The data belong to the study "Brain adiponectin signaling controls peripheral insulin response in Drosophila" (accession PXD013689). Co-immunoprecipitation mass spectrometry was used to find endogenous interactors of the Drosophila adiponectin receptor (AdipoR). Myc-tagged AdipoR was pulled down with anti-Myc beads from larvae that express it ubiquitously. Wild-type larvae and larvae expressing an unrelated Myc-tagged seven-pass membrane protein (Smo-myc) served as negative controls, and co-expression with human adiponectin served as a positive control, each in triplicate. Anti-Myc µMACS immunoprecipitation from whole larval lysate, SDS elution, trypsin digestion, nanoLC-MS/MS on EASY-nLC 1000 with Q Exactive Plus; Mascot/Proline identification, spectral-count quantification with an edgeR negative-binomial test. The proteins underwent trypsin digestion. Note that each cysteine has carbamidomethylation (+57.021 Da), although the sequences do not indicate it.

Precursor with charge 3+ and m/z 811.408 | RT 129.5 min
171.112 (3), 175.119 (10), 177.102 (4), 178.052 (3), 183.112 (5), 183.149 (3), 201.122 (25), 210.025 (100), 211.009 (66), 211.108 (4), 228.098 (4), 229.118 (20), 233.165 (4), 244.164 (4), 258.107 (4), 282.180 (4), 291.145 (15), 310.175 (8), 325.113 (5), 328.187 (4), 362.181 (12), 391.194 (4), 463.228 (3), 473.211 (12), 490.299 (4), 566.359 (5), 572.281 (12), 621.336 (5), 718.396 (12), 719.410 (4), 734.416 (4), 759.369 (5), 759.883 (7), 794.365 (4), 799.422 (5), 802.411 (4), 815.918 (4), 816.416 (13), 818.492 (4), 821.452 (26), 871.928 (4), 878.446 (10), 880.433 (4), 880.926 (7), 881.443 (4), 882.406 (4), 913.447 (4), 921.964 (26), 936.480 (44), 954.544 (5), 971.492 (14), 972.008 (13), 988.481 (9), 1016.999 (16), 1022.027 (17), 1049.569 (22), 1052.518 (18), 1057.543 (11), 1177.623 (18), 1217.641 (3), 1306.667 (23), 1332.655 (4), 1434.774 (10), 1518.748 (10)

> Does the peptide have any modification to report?
Yep: deamidation on N16.

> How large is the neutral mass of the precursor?
It comes to 2431.202 Da, via (m/z − 1.00728) × 3.

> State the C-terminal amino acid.
R = arginine.

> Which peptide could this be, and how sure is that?
GGGFATVSSAYKEQLN[Deamidated]SLMTTLR, 99%

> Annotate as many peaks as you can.
y8 936.480
y16++ 921.964
y7 821.452
y11 1306.667
y9 1049.569
y10 1177.623
y18++ 1022.027
y17++ 971.492
b6-H2O 473.211
b7-H2O 572.281
y19++ 1057.543
y1 175.119
y15++ 878.446
y12 1434.774
y13++ 799.422
y5 621.336
y4 490.299
y16-NH3++ 913.447
y6 734.416